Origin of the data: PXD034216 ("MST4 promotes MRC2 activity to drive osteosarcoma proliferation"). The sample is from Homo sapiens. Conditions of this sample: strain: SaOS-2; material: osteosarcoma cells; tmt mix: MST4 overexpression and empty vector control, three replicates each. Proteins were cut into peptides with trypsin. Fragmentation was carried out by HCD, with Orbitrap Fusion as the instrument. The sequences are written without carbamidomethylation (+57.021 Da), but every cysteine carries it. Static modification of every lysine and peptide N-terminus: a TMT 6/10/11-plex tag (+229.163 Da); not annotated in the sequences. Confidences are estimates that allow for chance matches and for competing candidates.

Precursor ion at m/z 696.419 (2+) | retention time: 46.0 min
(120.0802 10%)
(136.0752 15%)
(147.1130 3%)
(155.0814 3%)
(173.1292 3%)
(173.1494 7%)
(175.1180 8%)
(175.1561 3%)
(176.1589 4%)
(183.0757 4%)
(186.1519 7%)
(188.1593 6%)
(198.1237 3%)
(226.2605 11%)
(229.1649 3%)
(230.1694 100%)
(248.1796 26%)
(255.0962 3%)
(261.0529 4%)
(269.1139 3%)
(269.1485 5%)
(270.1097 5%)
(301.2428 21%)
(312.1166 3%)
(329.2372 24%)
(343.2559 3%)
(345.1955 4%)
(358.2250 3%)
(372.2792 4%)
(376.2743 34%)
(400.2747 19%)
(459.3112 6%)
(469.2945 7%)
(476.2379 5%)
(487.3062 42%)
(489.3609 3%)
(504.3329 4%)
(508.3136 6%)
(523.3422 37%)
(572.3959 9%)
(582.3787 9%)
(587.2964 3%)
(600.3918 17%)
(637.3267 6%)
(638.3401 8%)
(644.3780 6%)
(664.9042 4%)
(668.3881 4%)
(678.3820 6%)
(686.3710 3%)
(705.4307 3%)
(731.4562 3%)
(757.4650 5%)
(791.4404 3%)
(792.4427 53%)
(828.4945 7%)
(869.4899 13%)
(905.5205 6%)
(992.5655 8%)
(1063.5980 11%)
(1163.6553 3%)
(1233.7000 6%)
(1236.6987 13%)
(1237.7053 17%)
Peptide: VASLPGDFK
Est. probability: 99%
Could also be: -
Modifications: only the fixed ones | Formula: C59[13C]8H108N12[15N]2O17 | Bond coverage: 6 of 8 | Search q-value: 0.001 | Protein: Retinoic acid-induced protein 1 (RAI1, Q7Z5J4) | Residues: 803-811 | Taxon: Homo sapiens | Order not fixed by the main ion series: P5-D7
Peak identities:
120.0802	imm(F)
155.0814	internal PG
230.1694	cleaved tag
270.1097	internal PGD
301.2428	a1
329.2372	b1
372.2792	a2
376.2743	y1
400.2747	b2
459.3112	a3
469.2945	b3-18
487.3062	b3
523.3422	y2
572.3959	a4
582.3787	b4-18
600.3918	b4
792.4427	y5
869.4899	b7
905.5205	y6
992.5655	y7
1063.5980	y8